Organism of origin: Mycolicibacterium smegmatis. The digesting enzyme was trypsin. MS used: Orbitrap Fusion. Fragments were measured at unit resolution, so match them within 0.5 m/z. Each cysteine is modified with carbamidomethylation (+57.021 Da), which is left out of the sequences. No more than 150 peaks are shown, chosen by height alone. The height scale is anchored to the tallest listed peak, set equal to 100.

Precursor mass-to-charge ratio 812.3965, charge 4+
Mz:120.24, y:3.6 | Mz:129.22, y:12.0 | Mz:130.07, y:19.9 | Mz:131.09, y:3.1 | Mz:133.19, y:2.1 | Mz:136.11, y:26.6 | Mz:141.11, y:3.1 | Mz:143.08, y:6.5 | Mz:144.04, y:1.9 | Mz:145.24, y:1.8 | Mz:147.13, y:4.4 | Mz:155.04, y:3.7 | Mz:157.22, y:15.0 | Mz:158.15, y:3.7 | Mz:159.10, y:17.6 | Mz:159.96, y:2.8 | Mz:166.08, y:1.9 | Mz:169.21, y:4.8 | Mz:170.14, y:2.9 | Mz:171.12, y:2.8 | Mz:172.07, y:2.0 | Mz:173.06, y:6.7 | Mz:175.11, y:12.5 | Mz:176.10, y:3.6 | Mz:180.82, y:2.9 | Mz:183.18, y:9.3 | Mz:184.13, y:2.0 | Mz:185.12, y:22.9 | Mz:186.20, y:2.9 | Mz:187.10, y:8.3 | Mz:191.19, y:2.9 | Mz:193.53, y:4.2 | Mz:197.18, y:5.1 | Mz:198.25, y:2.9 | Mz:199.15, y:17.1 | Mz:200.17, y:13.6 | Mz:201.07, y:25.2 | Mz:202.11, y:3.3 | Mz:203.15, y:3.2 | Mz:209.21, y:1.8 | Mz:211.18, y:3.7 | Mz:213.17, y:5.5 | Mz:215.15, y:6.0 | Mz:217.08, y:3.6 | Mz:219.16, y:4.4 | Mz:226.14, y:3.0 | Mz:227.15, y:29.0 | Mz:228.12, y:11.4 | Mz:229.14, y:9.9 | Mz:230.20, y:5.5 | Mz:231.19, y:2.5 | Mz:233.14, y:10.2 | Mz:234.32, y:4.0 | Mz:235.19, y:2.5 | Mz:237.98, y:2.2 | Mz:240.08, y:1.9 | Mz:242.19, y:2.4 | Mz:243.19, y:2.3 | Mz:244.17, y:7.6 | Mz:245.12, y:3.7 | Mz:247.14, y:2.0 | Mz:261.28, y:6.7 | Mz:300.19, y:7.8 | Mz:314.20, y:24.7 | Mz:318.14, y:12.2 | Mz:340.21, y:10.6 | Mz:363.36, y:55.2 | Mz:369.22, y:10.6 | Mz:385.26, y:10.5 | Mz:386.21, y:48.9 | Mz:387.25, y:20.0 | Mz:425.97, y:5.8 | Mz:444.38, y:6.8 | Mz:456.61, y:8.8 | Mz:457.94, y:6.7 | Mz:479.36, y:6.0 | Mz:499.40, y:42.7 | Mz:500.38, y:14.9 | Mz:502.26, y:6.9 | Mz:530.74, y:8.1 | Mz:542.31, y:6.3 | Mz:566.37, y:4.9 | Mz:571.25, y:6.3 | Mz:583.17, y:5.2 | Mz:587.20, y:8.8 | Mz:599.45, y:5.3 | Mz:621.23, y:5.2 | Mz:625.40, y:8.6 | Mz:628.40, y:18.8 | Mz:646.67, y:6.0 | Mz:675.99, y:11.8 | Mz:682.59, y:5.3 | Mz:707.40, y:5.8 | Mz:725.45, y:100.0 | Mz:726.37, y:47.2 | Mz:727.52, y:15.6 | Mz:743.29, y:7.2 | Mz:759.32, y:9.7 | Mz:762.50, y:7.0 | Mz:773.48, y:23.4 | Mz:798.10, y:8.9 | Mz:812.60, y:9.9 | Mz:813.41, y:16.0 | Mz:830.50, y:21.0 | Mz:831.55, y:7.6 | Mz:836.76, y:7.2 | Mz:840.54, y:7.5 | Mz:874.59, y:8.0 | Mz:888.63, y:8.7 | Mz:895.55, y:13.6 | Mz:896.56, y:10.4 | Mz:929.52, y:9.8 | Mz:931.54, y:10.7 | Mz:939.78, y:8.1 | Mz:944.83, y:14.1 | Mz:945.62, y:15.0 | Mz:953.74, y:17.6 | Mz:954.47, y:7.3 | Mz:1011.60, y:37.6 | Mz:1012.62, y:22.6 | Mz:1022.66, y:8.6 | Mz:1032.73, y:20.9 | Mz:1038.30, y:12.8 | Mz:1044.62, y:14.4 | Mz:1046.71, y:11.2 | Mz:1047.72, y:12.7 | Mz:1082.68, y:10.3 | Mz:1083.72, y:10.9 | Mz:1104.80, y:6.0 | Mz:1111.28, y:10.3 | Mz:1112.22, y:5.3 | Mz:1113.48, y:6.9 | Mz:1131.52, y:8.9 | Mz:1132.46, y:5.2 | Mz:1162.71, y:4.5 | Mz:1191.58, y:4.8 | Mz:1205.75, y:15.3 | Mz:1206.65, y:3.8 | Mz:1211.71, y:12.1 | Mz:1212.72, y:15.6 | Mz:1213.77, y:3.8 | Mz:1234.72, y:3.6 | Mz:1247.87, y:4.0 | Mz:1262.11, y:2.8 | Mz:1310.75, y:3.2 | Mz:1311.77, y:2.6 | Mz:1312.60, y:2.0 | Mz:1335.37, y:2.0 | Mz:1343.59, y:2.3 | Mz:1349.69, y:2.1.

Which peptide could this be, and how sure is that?
LAEAADWEKFYGSAHAGTWPYGLPELPGGR
Posterior probability: 0.99

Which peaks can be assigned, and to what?
Y immonium (136.11), a2 or y1-H2O (157.22), W immonium (159.10), y1 (175.11), b2 (185.12), y2-NH3 (215.15), b3 (314.20), y7²⁺ (363.36), y4-NH3 (369.22), b4 (385.26), y4 (386.21), y5 (499.40), y5 isotope (500.38), b6 (571.25), y6 (628.40), y7-H2O (707.40), y7 (725.45), y7 isotope (726.37), b16²⁺ (874.59), y9 (895.55), b18²⁺ or y19-NH3²⁺ (953.74), b19²⁺ (1046.71)